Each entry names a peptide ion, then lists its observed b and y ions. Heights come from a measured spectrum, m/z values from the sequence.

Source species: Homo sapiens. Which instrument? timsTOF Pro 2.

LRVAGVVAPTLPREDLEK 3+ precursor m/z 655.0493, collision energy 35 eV
m=599.327 i=999 <y10²⁺>
m=443.735 i=590 <y7²⁺>
m=909.018 i=569 <b17²⁺>
m=596.388 i=490 <b6>
m=886.463 i=430 <y7>
m=844.496 i=411 <b16²⁺>
m=766.493 i=406 <b8>
m=634.846 i=394 <y11²⁺>
m=847.478 i=366 <y16²⁺>
m=730.441 i=342 <b14²⁺>
m=684.380 i=330 <y12²⁺>
m=787.954 i=296 <b15²⁺>
m=797.944 i=296 <y15²⁺>
m=497.319 i=237 <b5>
m=389.239 i=205 <y3>
m=395.209 i=196 <y6²⁺>
m=695.456 i=196 <b7>
m=348.232 i=189 <b7²⁺>
m=1197.647 i=177 <y10>
m=1268.684 i=172 <y11>
m=762.425 i=141 <y14²⁺>
m=504.266 i=131 <y4>
m=1077.678 i=124 <b11>
m=999.547 i=112 <y8>
m=925.528 i=108 <y17²⁺>
m=964.594 i=86 <b10>
m=789.410 i=84 <y6>
m=1100.595 i=72 <y9>

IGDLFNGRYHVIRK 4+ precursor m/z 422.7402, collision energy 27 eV
m=571.831 i=999 <y9²⁺>
m=701.907 i=556 <y11²⁺>
m=416.298 i=551 <y3>
m=652.425 i=519 <y5>
m=759.420 i=502 <y12²⁺>
m=645.365 i=470 <y10²⁺>
m=587.294 i=350 <b10²⁺>
m=514.809 i=287 <y8²⁺>
m=660.335 i=143 <b6>
m=303.214 i=45 <y2>

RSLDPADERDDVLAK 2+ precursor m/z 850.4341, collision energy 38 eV
m=755.368 i=999 <b7>
m=545.329 i=987 <y5>
m=472.251 i=884 <b4>
m=1228.617 i=827 <y11>
m=945.500 i=632 <y8>
m=1155.539 i=356 <b10>

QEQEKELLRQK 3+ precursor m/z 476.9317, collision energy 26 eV
m=544.357 i=999 <y4>
m=650.865 i=859 <y10²⁺>
m=393.745 i=626 <y6²⁺>
m=586.343 i=606 <y9²⁺>
m=275.171 i=566 <y2>
m=657.441 i=514 <y5>
m=522.314 i=510 <y8²⁺>
m=457.793 i=505 <y7²⁺>
m=577.812 i=470 <b9²⁺>
m=431.272 i=365 <y3>
m=786.483 i=345 <y6>
m=914.578 i=249 <y7>
m=1043.621 i=193 <y8>
m=772.347 i=96 <b6>

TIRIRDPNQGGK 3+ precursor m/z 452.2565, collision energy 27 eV
m=378.230 i=999 <b6²⁺>
m=600.310 i=950 <y6>
m=547.807 i=752 <b9²⁺>
m=483.778 i=707 <b8²⁺>
m=576.318 i=628 <b10²⁺>
m=492.765 i=599 <y9²⁺>
m=426.756 i=588 <b7²⁺>
m=604.828 i=579 <b11²⁺>
m=261.156 i=480 <y3>
m=503.257 i=455 <y5>
m=389.214 i=445 <y4>
m=852.505 i=445 <b7>
m=640.425 i=415 <b5>
m=755.452 i=321 <b6>
m=715.337 i=297 <y7>
m=371.240 i=109 <b3>

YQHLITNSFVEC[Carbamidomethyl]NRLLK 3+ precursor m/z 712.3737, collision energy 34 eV
m=932.498 i=999 <y7>
m=516.287 i=896 <y8²⁺>
m=690.359 i=877 <y11²⁺>
m=853.967 i=865 <y14²⁺>
m=986.525 i=847 <y16²⁺>
m=292.129 i=737 <b2>
m=542.272 i=719 <b4>
m=922.496 i=573 <y15²⁺>
m=740.882 i=524 <y12²⁺>
m=870.447 i=518 <b7>
m=1031.567 i=493 <y8>
m=995.004 i=451 <b16²⁺>
m=429.188 i=341 <b3>
m=1104.547 i=335 <b9>
m=803.456 i=323 <y6>
m=655.356 i=238 <b5>
m=797.424 i=110 <y13²⁺>